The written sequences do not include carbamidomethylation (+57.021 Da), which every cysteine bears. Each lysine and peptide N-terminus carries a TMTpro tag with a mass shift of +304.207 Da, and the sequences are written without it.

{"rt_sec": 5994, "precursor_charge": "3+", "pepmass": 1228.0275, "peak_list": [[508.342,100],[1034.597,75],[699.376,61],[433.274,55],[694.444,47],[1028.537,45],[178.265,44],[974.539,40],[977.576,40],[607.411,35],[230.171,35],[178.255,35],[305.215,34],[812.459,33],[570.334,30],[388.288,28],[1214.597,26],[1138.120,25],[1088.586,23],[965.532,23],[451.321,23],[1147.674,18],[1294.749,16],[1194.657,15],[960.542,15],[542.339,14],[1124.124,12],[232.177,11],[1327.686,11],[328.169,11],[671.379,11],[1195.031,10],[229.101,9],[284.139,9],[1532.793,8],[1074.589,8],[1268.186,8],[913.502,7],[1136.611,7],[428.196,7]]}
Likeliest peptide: QHEITDGEITSKPMVLFLGPWSVGK
Match probability: 0.99
Not ruled out: nothing close
Formula: C150[13C]21H272N34[15N]6O46S
Calculated monoisotopic mass: 3681.0422 Da
Precursor error: +5.0 ppm
Share of listed intensity explained: 81%
Backbone bonds with an ion: 19 of 24
Measured neutral mass: 3681.061 Da
Residues whose order the peaks leave open: G7-E8, T10-K12, P13-M14, P20-W21
Labelled peaks:
| m/z | ion |
|---|---|
| 451.321 | y1+ |
| 508.342 | y2+ |
| 607.411 | y3+ |
| 694.444 | y4+ |
| 977.576 | y6+ |
| 1034.597 | y7+ |
| 1147.674 | y8+ |
| 1294.749 | y9+ |
| 433.274 | b1+ |
| 570.334 | b2+ |
| 699.376 | b3+ |
| 812.459 | b4+ |
| 913.502 | b5+ |
| 1028.537 | b6+ |
| 1214.597 | b8+ |
| 1327.686 | b9+ |
| 974.539 | b12++ |
| 1088.586 | b14++ |
| 1138.120 | b15++ |
| 1194.657 | b16++ |
| 1268.186 | b17++ |
| 960.542 | y6-NH3+ |
| 965.532 | b12-H2O++ |
| 542.339 | a2+ |
| 671.379 | a3+ |
| 229.101 | int(PM) |
| 284.139 | int(PW) |
| 328.169 | int(PMV) |
| 428.196 | int(GPWS) |
| 305.215 | whole tag |

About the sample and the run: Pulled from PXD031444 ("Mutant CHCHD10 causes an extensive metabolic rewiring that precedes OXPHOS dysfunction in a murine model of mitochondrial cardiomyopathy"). Biological source: Mus musculus. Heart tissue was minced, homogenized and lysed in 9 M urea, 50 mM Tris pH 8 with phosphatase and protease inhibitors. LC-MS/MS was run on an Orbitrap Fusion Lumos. Sample details: material: heart. Proteins were digested with trypsin. MS instrument: Orbitrap Fusion Lumos | fragmentation: HCD.